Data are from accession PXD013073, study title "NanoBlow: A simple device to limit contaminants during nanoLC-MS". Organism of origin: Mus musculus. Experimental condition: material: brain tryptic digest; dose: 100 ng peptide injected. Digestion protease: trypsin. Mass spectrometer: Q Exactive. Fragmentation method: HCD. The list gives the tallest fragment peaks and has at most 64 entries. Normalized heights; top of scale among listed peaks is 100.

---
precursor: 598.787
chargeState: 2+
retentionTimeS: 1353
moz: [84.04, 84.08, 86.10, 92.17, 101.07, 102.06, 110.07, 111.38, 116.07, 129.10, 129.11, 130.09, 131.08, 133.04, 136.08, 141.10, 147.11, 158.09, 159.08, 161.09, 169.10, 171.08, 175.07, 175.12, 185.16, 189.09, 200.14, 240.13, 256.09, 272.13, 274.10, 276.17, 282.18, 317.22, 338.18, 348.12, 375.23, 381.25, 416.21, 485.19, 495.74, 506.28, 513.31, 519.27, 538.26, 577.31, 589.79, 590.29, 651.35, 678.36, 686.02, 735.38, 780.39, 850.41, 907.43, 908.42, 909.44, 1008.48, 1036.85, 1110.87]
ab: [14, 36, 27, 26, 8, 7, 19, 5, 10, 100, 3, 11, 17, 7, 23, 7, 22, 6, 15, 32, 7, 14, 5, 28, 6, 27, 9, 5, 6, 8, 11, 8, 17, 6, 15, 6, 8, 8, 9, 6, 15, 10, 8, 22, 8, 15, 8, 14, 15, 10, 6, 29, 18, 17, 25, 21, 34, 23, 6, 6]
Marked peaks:
y1+ +R: 175.12
y2+ +T: 276.17
y3+ +V: 375.23
y4+ +M: 506.28
y5+ +A: 577.31
y6+ +T: 678.36
y7+ +G: 735.38
y8+ +D: 850.41
y9+ +G: 907.43
y10+ +T: 1008.48
b2+ +TS: 189.09
y1-NH3+: 158.09
y10-H2O++: 495.74
b2-H2O+: 171.08
b3-H2O+: 272.13
a2+: 161.09
prec-H2O++: 589.79
internal TGD: 274.10
Best match: TSTGDGTAMVTR
Conf.: 99%
Runners-up: none in contention
Modifications: none
Share of listed intensity explained: 32%
Bonds covered: 10 of 11
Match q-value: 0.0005
Organism: Mus musculus
Precursor neutral mass: 1195.559 Da